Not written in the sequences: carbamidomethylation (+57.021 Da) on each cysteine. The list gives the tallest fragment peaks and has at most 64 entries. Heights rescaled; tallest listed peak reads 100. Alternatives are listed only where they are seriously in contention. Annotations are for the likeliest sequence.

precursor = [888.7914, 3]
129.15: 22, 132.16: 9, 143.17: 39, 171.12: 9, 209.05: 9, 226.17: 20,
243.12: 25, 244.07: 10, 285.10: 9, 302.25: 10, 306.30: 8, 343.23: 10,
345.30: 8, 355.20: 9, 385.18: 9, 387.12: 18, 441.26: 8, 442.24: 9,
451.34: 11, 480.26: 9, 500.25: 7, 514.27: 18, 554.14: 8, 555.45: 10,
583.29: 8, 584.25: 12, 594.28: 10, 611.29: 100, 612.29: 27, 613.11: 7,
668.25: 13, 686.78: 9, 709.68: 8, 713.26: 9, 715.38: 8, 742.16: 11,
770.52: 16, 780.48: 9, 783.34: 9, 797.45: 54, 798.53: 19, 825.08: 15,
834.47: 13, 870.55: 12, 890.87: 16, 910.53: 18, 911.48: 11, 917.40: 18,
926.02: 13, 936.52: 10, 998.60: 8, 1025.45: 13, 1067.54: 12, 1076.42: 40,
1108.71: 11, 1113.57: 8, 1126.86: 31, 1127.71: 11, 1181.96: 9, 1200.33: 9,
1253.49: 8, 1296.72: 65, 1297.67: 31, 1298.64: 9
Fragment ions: y3+ at 343.23 | y6+ at 611.29 | y6++ at 306.30 | y8+ at 797.45 | y9+ at 910.53 | y10+ at 1025.45 | y13+ at 1296.72 | y14++ at 713.26 | y17++ at 890.87 | y22++ at 1126.86 | b2+ at 171.12 | b3+ at 285.10 | b10+ at 998.60 | y16-H2O++ at 825.08 | b6-NH3+ at 554.14 | b7-H2O+ at 668.25 | a2+ at 143.17 | y5+ or b5+ at 514.27 | y6-NH3+ or y17+++ at 594.28 | y21++ or b21++ at 1076.42 | y6+ isotope at 612.29 | y8+ isotope at 798.53 | y9+ isotope at 911.48 | y13+ isotope at 1297.67
Top hit: GINQTGDQALQNKPSSDLSVPGNPAR
Estimated probability: 0.90
Calculated mass: 2663.3263 Da | Bonds covered: 12 of 25 | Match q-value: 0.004 | Observed mass: 2663.352 Da | Specificity: one end was not made by the enzyme

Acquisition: Sample source (organism): Sus scrofa domesticus. Extracellular vesicles isolated by differential ultracentrifugation and 0.22 µm filtration; lysed in 8 M urea, trypsin digested; nano-LC C18 75 min gradient on UltiMate 3000 coupled to Orbitrap Fusion Lumos, positive mode, data-dependent acquisition. Sample conditions: strain: Duroc; material: seminal plasma extracellular vesicles; method: nano-LC C18, Orbitrap Fusion Lumos, positive mode, data-dependent acquisition. For digestion, trypsin was used. MS/MS fragmentation: HCD. The fragment scans are low resolution (about ±0.5 m/z).